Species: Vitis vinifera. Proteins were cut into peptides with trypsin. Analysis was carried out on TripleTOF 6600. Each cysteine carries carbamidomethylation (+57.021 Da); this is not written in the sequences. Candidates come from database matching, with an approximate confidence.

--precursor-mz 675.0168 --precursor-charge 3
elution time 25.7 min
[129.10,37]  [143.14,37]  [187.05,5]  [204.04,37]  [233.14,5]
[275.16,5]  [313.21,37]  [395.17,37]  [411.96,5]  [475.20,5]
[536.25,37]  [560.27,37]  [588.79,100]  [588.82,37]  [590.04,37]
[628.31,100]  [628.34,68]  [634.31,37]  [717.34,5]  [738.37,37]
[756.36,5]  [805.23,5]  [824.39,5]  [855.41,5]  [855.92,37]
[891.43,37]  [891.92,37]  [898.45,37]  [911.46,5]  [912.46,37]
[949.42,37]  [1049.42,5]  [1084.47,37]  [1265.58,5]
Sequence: LKANYAPSHWVQPGQGNR
Est. probability: 90%
Could also be: none close
Mods: none
Calculated mass: 2022.0184 Da
Matched intensity: 31%
Bond coverage: 7 of 17
Neutral mass: 2022.029 Da
Peak identities: b3 = 313.21, y6 = 628.31, b11^2+ = 634.31, y13^2+ = 717.34, b13-NH3^2+ = 738.37, y7 = 756.36, y8 = 855.41, y15^2+ = 855.92, y16^2+ = 891.43, y11 = 1265.58